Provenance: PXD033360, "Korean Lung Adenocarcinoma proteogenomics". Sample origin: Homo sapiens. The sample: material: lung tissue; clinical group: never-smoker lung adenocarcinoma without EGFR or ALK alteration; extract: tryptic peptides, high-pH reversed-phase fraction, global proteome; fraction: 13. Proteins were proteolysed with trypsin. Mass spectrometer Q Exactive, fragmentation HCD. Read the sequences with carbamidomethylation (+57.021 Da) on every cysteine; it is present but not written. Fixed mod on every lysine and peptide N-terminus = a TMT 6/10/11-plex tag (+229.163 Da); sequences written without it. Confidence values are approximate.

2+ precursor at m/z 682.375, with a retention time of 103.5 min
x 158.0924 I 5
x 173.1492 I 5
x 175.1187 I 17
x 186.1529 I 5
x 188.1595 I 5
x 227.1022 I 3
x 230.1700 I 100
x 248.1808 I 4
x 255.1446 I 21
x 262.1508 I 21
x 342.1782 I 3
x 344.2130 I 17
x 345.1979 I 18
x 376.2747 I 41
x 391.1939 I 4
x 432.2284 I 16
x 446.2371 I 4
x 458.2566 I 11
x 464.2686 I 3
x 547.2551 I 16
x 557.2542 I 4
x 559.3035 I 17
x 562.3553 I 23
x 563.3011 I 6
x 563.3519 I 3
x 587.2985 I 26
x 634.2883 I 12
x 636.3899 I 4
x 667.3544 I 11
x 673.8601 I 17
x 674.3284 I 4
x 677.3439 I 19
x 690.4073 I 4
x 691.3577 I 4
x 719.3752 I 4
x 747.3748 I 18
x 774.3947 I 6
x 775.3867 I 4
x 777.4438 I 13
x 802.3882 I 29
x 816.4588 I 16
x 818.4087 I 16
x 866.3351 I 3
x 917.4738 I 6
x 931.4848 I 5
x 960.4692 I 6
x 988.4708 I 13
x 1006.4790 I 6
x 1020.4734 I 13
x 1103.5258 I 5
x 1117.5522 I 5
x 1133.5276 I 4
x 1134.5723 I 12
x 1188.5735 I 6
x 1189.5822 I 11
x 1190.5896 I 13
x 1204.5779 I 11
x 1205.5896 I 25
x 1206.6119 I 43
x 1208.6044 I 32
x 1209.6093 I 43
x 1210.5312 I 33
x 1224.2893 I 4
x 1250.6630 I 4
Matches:
* NNESQWK, probability 0.99
PTMs: only the fixed ones
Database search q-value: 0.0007
From protein: Ubiquitin conjugation factor E4 B (UBE4B, O95155)
Observed mass: 1362.735 Da
Order taken from the database: none
Fragment assignments: intact tag 230.1700, b1 344.2130, y1 376.2747, b2 458.2566, a3 559.3035, y2 562.3553, b3 587.2985, prec-NH3++ 673.8601, b4 674.3284, y3 690.4073, a5 774.3947, y4 777.4438, b5 802.3882, a6 960.4692, b6 988.4708